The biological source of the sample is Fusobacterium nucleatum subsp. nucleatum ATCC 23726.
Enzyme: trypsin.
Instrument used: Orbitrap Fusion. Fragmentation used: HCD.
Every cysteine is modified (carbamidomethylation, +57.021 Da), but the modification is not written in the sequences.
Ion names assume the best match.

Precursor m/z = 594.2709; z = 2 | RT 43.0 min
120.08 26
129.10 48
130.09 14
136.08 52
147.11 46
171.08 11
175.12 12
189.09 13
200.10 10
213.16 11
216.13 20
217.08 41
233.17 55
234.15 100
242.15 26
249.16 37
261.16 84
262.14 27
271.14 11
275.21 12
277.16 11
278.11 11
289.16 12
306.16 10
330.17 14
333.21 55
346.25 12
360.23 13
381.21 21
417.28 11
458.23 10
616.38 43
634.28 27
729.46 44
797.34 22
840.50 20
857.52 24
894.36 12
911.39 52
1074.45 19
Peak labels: {"y1": 175.12, "y2": 289.16, "y5": 634.28, "y6": 797.34, "y7": 911.39, "y8": 1074.45, "b2": 277.16, "y7-NH3": 894.36, "a2": 249.16, "imm(Y)": 136.08}
Match: LYNYSEENR (50%); alternatively IYNYSEENR (50%)
I/L variants: identical fragment masses.
Observed mass: 1186.527 Da
Likely interfering peptide: TDIQIAQAAKK (2+), giving y1 147.11, b2 217.08, y2 275.21, b3 330.17, y3 346.25, y4 417.28, b4 458.23, y6 616.38, y7 729.46, y8 857.52